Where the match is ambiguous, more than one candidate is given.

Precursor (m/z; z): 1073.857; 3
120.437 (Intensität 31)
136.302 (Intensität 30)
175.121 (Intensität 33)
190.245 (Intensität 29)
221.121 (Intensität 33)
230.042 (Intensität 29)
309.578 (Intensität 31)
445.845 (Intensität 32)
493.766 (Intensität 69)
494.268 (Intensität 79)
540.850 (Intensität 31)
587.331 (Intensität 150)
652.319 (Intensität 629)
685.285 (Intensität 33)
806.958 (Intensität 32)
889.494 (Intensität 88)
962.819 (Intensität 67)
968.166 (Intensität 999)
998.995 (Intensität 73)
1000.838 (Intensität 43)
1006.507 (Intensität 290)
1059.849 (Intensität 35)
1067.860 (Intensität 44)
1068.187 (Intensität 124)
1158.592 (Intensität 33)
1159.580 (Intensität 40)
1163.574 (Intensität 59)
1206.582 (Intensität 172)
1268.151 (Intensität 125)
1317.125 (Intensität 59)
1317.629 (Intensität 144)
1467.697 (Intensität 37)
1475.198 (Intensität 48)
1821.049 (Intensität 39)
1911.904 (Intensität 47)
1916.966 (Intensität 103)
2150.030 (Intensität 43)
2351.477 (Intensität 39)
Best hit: SDDPNRPLPVDQPAVVTDGMENREPFAPR
How sure: low, 60%
Also possible: none
Identified fragments: y(1) = 175.121; y(8)^2 = 493.766; y(8)^2 M+1 = 494.268; y(5) = 587.331; y(11)^2 = 652.319; b(6) = 685.285; y(26)^3 = 968.166; y(18)-NH3^2 = 998.995; y(27)^3 = 1006.507; precursor-H2O^3 = 1067.860; precursor-NH3^3 = 1068.187; b(11) = 1206.582; y(23)^2 = 1268.151; b(24)^2 = 1317.125; b(12)-NH3 = 1317.629; b(18) = 1916.966

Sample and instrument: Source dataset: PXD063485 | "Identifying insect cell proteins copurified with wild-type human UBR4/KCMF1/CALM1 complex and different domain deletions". organism=Trichoplusia ni. Sample conditions: strain: High Five cells; material: purified recombinant human UBR4/KCMF1/CALM1 complex with copurified insect proteins; extract: HisTrap affinity and size-exclusion purification. The digesting enzyme was trypsin. Note that the data were acquired on Orbitrap Exploris 480 with HCD fragmentation.